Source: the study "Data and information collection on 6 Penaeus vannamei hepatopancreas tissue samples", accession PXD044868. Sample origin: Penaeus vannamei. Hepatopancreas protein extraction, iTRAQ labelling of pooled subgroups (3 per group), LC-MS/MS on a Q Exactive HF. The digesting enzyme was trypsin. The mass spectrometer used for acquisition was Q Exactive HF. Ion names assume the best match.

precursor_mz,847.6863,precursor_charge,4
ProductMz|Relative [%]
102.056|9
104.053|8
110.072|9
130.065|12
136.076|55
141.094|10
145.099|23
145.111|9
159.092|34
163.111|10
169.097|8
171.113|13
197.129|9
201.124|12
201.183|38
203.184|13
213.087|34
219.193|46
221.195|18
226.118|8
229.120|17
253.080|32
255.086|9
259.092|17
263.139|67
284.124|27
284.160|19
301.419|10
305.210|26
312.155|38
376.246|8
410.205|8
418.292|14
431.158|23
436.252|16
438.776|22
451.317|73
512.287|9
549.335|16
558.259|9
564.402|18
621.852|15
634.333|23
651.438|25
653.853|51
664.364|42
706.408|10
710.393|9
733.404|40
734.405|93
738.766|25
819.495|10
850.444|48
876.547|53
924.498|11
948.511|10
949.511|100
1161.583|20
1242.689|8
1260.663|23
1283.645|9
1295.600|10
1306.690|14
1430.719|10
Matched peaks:
102.056 → imm. E
104.053 → imm. M
136.076 → imm. Y
159.092 → imm. W
169.097 → PA internal
197.129 → VP internal
201.124 → SL internal
213.087 → PD internal
226.118 → PQ internal
229.120 → ID internal
259.092 → EE internal
263.139 → VY internal
284.124 → PAD internal
312.155 → VPD internal
431.158 → PADM[+15.9949] internal
436.252 → b1
438.776 → y5²⁺
451.317 → y1
512.287 → y6²⁺
549.335 → b2
564.402 → y2
621.852 → y9-CH4SO²⁺
651.438 → y3
653.853 → y9²⁺
664.364 → b3
710.393 → y10²⁺
850.444 → b4
876.547 → y5
949.511 → b5
1161.583 → b7
1260.663 → b8
1306.690 → y9
Possible peptides:
1. [+304.2054]-MIDWVPDVYTSVEELPADM[+15.9949]PQSLK[+304.2054] (high, 99%)
Calculated mass: 3386.7239 Da | Intensity explained: 61% | Cleavages seen: 14 of 23 | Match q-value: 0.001 | Species: Penaeus vannamei | Observed mass: 3386.716 Da